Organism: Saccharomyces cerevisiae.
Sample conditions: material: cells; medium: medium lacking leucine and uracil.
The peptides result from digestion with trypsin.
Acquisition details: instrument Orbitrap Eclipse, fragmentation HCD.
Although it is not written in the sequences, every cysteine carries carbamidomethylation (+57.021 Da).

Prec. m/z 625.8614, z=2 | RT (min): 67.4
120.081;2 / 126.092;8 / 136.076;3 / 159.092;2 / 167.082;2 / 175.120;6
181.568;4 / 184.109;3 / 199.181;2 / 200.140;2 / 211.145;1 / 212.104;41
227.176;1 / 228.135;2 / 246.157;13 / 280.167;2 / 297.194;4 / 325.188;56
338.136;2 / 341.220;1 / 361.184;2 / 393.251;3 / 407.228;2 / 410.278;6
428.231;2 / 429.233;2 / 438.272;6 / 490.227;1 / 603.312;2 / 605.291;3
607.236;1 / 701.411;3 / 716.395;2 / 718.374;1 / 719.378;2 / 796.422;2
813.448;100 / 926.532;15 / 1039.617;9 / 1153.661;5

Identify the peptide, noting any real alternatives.
PNIIPIIEDAR, confident, 99%

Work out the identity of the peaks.
175.12 → y1
246.16 → y2
361.18 → y3
490.23 → y4
603.31 → y5
716.40 → y6
813.45 → y7
407.23 → y7²⁺
926.53 → y8
1039.62 → y9
1153.66 → y10
212.10 → b2
325.19 → b3
438.27 → b4
796.42 → y7-NH3
184.11 → a2
297.19 → a3
410.28 → a4
199.18 → int II-CO
200.14 → int NI-CO
211.15 → int IP
227.18 → int II
228.14 → int NI
341.22 → int NII

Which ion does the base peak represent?
m/z 813.448 is assigned as y7, that is, the last 7 residues (PIIEDAR), charge 1+.

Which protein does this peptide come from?
rRNA 2'-O-methyltransferase fibrillarin (NOP1, P15646), residues 215 to 225.